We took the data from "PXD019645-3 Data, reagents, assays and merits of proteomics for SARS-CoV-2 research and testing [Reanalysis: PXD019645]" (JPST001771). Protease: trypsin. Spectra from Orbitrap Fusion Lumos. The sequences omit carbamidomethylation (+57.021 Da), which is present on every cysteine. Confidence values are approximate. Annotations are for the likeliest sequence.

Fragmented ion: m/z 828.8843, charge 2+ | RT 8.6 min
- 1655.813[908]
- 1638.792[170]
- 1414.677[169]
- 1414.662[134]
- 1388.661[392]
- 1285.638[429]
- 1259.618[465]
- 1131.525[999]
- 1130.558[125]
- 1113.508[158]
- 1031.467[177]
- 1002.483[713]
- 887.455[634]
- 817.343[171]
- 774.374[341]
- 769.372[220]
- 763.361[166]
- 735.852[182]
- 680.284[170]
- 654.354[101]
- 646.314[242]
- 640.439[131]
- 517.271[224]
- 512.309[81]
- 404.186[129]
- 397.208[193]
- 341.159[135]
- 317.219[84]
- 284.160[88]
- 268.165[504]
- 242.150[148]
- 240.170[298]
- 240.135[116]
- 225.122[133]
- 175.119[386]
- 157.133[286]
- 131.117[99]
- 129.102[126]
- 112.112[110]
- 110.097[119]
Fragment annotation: y1-H2O at 129.102, y7 at 680.284, y14++ at 735.852, y8 at 817.343, y10 at 1031.467, y11-NH3 at 1113.508
Candidate sequences:
#1 GEPGWVTIHGMAGCGK, probability 0.90
Formula: C71H109N21O21S2
Precursor error: -0.5 ppm
Bond coverage: 4 of 15